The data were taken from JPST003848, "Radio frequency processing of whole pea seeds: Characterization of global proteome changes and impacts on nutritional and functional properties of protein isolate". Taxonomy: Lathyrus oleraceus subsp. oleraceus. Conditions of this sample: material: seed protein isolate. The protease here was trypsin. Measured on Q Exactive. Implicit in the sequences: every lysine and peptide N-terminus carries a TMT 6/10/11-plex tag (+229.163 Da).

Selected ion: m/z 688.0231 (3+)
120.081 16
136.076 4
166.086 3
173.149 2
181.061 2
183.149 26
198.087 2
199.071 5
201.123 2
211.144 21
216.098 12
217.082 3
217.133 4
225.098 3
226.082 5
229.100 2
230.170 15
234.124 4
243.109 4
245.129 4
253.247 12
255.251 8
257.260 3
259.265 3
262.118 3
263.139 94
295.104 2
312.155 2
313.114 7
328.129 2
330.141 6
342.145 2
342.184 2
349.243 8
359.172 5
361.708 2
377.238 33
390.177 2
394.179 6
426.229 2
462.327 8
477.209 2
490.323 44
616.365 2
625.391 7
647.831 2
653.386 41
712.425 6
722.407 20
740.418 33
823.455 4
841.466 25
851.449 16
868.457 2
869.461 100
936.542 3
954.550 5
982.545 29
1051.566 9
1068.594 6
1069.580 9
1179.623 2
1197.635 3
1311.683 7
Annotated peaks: 120.081 imm F | 136.076 imm Y | 166.086 y1 | 183.149 int. PI-CO | 198.087 int. SQ-H2O | 199.071 int. SE-H2O | 201.123 int. IS | 211.144 int. PI | 216.098 int. SQ | 217.082 int. SE | 229.100 int. MP | 230.170 intact tag | 234.124 int. NF-CO | 243.109 int. QN | 245.129 y2-H2O | 262.118 int. NF | 263.139 y2 | 330.141 int. SQN | 342.184 int. PIM | 349.243 a1 | 359.172 int. NFP | 377.238 b1 | 390.177 int. QNF | 394.179 y3 | 462.327 a2 | 477.209 int. SQNF | 490.323 b2 | 625.391 a3 | 653.386 b3 | 712.425 a4 | 722.407 b4-H2O | 740.418 b4 | 841.466 a5 | 851.449 b5-H2O | 869.461 b5 | 954.550 a6 | 982.545 b6 | 1051.566 b7-H2O | 1069.580 b7 | 1179.623 b8-H2O | 1197.635 b8 | 1311.683 b9
First choice: FIYSEISQNFPIMPF
Estimated probability: 0.99
Runners-up: -
Precursor error: -0.5 ppm
Share of listed intensity explained: 89%
From protein: ERBB-3 BINDING PROTEIN 1 (KIW84_056729, A0A9D4X406)
Observed mass: 2061.047 Da
Cleavage: one end was not made by the enzyme